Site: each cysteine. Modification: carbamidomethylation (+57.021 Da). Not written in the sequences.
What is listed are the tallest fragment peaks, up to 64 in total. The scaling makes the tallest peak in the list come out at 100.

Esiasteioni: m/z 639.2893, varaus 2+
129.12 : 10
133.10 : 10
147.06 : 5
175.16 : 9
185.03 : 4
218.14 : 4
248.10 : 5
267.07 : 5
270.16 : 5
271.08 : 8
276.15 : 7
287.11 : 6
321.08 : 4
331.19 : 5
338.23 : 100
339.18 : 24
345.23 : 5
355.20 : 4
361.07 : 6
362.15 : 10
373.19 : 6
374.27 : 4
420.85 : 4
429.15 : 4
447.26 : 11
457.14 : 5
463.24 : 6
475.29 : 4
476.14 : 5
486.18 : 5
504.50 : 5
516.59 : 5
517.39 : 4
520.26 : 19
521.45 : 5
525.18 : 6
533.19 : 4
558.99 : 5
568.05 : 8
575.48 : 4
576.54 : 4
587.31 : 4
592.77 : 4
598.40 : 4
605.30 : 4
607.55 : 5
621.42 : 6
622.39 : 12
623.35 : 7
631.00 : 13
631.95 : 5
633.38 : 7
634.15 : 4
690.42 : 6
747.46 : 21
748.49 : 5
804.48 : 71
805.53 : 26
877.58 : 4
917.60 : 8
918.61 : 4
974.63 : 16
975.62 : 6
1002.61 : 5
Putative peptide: SGSELGNNASGER
Estimated confidence: very strong
Modified residues: none | Elemental formula: C48H80N18O23 | Calculated monoisotopic mass: 1276.5644 Da | Observed mass: 1276.564 Da
Fragment matches:
| m/z | ion |
|---|---|
| 175.16 | y_1 |
| 633.38 | y_6 |
| 747.46 | y_7 |
| 748.49 | y_7 isotope |
| 804.48 | y_8 |
| 805.53 | y_8 isotope |
| 974.63 | b_11 |
| 975.62 | b_11 isotope |

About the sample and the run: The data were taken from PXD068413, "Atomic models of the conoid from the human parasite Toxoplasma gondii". The sample was prepared from Toxoplasma gondii. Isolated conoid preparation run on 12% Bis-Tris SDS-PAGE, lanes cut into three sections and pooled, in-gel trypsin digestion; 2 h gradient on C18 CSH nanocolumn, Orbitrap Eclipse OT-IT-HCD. Digestion protease: trypsin. The spectra were recorded on Orbitrap Eclipse. MS2 resolution: low (0.5 m/z tolerance).